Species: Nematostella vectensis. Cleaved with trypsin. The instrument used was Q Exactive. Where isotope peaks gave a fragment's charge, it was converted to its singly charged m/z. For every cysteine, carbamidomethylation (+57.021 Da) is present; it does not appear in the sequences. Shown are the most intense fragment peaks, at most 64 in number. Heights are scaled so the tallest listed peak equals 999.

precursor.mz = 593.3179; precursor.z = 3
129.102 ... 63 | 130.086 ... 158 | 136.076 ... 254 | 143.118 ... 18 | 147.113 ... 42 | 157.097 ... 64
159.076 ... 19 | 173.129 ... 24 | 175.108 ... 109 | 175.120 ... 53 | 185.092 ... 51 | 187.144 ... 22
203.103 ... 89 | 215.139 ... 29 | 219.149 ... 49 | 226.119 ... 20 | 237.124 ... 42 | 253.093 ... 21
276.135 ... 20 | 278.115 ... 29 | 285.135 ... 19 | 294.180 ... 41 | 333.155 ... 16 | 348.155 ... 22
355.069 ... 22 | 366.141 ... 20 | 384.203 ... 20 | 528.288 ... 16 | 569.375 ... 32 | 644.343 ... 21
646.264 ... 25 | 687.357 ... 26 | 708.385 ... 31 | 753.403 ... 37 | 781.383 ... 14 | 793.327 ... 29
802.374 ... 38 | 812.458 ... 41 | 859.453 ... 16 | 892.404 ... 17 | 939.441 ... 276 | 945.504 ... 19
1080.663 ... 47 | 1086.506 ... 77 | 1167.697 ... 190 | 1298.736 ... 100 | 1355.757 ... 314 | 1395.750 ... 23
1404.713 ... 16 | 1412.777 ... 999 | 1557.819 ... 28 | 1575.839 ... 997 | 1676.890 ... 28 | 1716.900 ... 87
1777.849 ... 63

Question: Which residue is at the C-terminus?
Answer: Residue: arginine (R).

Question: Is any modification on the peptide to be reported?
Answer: No reportable modification.

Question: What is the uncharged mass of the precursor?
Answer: In daltons, 1776.932, from (m/z − 1.00728) × 3.

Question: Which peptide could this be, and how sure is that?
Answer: {"TTYGGMSGNAIRPIALR": "very high"}

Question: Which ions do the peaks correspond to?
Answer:
- 175.12: y1
- 569.38: y5
- 1080.66: y10
- 1167.70: y11
- 1298.74: y12
- 1355.76: y13
- 1412.78: y14
- 1575.84: y15
- 1676.89: y16
- 203.10: b2
- 1395.75: y14-NH3
- 1557.82: y15-H2O
- 185.09: b2-H2O
- 348.16: b3-H2O
- 175.11: a2
- 278.12: internal YGG
- 136.08: imm. Y

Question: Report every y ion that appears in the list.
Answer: y1, y5, y10, y11, y12, y13, y14, y15 and y16.

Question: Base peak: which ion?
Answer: The peak at m/z 1412.777 is assigned to y14, which represents the last 14 residues (GGMSGNAIRPIALR), charge 1+.